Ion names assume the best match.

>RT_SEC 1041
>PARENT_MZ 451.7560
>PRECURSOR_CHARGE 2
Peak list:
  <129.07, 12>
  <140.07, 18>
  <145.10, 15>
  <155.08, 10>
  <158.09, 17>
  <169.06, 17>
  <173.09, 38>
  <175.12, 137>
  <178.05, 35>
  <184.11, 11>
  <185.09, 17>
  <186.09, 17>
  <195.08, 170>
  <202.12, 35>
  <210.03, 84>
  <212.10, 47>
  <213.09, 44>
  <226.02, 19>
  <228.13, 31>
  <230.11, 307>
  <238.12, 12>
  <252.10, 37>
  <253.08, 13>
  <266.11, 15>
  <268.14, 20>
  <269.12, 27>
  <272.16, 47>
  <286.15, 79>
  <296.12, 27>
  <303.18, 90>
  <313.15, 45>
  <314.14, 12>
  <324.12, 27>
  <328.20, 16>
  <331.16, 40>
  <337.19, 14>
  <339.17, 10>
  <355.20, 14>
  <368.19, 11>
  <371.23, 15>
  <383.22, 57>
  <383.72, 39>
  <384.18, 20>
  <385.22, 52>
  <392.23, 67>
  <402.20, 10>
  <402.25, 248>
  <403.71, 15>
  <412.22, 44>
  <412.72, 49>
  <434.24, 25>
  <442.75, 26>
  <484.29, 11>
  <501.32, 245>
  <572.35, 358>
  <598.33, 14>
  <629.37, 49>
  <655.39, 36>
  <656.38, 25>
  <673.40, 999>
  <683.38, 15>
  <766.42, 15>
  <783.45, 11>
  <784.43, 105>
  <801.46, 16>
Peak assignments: y1 +R at 175.12, y2 +Q at 303.18, y3 +V at 402.25, y4 +V at 501.32, y5 +A at 572.35, y6 +T at 673.40, y7 +Q at 801.46, b2 +TQ at 230.11, b3 +T at 331.16, b4 +A at 402.20, y1-NH3 at 158.09, y2-NH3 at 286.15, y3-NH3 at 385.22, y4-NH3 at 484.29, y6-H2O at 655.39, y6-NH3 at 656.38, y6-H2O++ at 328.20, y7-H2O at 783.45, y7-NH3 at 784.43, y7-H2O++ at 392.23, b2-H2O at 212.10, b2-NH3 at 213.09, b3-H2O at 313.15, b3-NH3 at 314.14, b4-H2O at 384.18, a2 at 202.12, precursor-H2O++ at 442.75, internal TA-CO at 145.10, internal TA-H2O at 155.08, internal TA at 173.09, internal VQ at 228.13, internal TAV at 272.16, internal TAVV at 371.23
Interpretation: TQTAVVQR
Reliability: 0.99
PTMs: none; Calculated mass: 901.4981 Da; Intensity explained: 77%; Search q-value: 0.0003; From protein: Flotillin-2 (FLOT2, Q14254); Position in protein: 170-177; Residues the ladder does not order: none

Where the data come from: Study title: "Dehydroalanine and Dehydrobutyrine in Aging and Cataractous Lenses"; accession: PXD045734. The sample was prepared from Homo sapiens. Sample details: material: lens fiber cells; extract: urea-insoluble fraction. Enzyme used for proteolysis: trypsin. MS instrument: Q Exactive | fragmentation: HCD.